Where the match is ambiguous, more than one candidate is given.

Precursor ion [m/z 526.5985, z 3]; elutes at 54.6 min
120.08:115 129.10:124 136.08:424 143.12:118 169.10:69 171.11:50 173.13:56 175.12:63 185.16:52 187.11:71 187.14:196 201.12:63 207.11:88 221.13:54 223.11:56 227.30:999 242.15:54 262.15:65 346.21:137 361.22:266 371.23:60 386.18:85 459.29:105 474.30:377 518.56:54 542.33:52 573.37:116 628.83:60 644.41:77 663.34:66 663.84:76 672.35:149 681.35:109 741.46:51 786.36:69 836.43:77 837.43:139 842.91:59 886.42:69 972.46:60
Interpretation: TFHIFYYM[Oxidation]IAGAK - 90%
Modifications: oxidation on M8
Calculated monoisotopic mass: 1576.7748 Da
Precursor error: -0.7 ppm
Bond coverage: 4 of 12
Source protein: Myosin-11 (MYH11, P35749)
Protein positions: 280-292
Precursor neutral mass: 1576.774 Da
Residues the ladder does not order: T1-H3, I4-Y7, A10-K13
Labelled peaks:
120.08 115 imm. F
129.10 124 y1-18
136.08 424 imm. Y
143.12 118 ?
169.10 69 ?
171.11 50 ?
173.13 56 ?
175.12 63 ?
185.16 52 ?
187.11 71 ?
187.14 196 ?
201.12 63 y2-17
207.11 88 ?
221.13 54 a2
223.11 56 ?
227.30 999 ?
242.15 54 int IAG
262.15 65 ?
346.21 137 y4
361.22 266 ?
371.23 60 ?
386.18 85 b3
459.29 105 y5
474.30 377 ?
518.56 54 ?
542.33 52 y6-64
573.37 116 ?
628.83 60 ?
644.41 77 ?
663.34 66 ?
663.84 76 ?
672.35 149 ?
681.35 109 ?
741.46 51 ?
786.36 69 ?
836.43 77 ?
837.43 139 ?
842.91 59 ?
886.42 69 ?
972.46 60 b7

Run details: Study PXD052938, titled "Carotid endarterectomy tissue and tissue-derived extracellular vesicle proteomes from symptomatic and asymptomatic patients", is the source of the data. The analysed material came from Homo sapiens. The sample was digested using trypsin. MS/MS on Orbitrap Exploris 480, fragmentation by HCD.